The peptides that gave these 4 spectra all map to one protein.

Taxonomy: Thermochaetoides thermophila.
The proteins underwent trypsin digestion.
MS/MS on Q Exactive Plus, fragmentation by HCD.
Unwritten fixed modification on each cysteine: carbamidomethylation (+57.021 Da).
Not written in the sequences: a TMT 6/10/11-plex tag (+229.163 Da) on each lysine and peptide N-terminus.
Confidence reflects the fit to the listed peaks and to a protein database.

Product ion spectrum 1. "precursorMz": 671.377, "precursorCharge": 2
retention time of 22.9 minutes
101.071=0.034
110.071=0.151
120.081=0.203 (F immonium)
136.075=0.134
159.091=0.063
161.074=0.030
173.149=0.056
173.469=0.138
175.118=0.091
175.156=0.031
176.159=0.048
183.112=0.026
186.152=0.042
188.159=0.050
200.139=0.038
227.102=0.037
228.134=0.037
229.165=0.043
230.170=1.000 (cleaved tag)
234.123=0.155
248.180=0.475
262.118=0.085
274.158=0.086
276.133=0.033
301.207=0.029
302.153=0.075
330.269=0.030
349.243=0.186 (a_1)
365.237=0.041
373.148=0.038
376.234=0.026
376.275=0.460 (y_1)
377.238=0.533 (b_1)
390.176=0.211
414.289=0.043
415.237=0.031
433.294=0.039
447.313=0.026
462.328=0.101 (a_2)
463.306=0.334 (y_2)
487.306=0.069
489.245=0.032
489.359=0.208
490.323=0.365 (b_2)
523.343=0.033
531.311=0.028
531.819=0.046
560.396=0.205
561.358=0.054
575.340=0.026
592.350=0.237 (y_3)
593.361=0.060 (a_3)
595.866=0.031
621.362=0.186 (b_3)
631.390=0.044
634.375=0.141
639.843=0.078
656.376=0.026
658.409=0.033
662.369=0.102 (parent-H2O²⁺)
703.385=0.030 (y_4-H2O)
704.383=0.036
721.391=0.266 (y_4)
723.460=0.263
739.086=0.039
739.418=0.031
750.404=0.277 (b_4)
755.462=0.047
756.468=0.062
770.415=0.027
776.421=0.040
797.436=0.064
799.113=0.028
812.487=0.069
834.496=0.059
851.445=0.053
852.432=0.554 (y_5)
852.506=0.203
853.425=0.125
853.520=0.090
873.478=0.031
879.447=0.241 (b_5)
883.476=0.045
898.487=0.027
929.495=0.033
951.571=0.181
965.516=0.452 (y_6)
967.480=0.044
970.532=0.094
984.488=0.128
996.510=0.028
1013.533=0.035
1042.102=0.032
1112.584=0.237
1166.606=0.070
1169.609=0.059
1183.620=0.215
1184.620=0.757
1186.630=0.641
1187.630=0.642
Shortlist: {"FIMEESK": "99%"}

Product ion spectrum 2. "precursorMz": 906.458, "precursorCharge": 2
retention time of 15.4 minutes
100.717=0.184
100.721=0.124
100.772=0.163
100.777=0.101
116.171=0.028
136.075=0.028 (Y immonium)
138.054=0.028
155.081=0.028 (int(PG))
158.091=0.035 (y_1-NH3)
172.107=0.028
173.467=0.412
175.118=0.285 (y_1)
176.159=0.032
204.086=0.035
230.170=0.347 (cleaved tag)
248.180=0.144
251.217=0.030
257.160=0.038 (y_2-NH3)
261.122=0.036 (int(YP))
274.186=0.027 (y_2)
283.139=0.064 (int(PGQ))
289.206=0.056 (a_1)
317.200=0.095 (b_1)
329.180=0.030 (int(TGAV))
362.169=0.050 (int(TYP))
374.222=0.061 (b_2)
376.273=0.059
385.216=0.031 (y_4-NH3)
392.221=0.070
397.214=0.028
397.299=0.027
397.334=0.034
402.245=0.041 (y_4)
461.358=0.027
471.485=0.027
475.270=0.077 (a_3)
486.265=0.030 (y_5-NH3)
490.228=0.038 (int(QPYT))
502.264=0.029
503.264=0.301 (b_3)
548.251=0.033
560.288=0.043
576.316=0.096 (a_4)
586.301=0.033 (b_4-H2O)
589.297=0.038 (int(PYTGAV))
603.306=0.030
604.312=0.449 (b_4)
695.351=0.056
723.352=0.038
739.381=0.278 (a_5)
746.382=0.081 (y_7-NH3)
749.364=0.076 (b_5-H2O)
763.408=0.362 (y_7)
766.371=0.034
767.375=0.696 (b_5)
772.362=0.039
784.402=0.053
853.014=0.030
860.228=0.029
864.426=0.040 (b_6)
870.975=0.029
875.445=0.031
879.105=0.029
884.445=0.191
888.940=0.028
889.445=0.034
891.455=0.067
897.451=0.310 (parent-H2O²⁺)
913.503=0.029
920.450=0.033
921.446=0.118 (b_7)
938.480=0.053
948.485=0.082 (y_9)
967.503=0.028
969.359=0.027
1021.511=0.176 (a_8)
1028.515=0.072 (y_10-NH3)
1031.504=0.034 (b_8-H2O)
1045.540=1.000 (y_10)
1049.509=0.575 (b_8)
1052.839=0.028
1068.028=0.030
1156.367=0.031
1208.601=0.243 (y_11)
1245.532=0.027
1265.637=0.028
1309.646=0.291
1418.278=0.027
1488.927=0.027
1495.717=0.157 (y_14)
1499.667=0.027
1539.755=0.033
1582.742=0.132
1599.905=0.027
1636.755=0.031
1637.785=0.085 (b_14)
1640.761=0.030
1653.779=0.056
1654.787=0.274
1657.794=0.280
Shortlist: {"SGETYPGQPYTGAVR": "99%"}

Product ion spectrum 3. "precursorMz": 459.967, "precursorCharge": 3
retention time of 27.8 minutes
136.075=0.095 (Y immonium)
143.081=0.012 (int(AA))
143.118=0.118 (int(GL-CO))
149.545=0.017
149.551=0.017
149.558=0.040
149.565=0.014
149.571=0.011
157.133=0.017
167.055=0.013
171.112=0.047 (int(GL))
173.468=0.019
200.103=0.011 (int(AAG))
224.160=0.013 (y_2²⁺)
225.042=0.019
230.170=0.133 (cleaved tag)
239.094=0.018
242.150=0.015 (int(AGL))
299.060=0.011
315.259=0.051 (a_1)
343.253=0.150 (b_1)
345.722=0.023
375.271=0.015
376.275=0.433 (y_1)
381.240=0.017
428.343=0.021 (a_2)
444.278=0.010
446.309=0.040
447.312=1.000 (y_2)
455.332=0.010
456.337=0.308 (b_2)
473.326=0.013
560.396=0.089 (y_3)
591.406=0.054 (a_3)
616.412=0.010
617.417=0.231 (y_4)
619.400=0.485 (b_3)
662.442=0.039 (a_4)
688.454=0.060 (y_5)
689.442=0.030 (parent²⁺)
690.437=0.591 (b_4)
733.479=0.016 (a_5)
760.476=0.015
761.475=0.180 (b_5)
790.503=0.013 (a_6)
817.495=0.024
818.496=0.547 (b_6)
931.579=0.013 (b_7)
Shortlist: {"ILYAAGLAK": "99%"}

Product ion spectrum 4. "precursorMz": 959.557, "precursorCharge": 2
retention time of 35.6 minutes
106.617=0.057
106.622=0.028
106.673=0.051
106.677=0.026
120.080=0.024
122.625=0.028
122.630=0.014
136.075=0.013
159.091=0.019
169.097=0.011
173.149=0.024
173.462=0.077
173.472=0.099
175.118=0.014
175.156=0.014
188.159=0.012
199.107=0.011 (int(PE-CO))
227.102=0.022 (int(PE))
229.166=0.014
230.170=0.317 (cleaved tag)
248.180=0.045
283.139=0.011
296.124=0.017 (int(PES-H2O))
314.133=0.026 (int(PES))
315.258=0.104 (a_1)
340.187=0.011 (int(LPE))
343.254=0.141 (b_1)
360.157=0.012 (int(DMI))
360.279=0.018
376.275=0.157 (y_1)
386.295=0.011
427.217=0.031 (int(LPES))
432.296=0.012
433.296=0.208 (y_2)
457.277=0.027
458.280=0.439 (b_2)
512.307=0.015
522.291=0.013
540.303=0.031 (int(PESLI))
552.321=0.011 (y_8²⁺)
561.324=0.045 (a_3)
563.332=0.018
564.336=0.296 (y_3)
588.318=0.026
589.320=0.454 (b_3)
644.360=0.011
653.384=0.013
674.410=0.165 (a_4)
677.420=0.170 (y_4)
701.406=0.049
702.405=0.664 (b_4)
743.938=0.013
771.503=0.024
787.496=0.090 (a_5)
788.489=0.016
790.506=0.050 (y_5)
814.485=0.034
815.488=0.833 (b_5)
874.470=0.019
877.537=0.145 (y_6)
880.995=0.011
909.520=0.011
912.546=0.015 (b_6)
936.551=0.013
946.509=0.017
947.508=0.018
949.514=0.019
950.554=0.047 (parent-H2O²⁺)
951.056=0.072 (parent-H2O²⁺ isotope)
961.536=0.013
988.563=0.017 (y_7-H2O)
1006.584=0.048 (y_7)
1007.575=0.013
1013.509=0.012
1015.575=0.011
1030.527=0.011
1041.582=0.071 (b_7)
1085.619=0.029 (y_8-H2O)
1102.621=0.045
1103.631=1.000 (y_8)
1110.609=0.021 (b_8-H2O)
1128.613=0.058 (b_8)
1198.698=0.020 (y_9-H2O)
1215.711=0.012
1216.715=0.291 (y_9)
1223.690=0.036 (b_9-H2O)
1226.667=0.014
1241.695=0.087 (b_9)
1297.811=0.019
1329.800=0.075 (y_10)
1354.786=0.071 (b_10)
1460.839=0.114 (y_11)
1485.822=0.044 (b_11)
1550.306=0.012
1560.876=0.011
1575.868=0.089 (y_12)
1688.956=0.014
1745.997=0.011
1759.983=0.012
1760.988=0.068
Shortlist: {"IDMILPESLIMGK": "99%"}

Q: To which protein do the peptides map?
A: Tyrosine--tRNA ligase (CTHT_0059090, G0SD63, Chaetomium thermophilum).

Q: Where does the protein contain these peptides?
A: IDMILPESLIMGK (449-461), ILYAAGLAK (466-474), SGETYPGQPYTGAVR (555-569), FIMEESK (591-597).

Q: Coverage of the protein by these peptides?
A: covered=44; length=648 residues; coverage=7%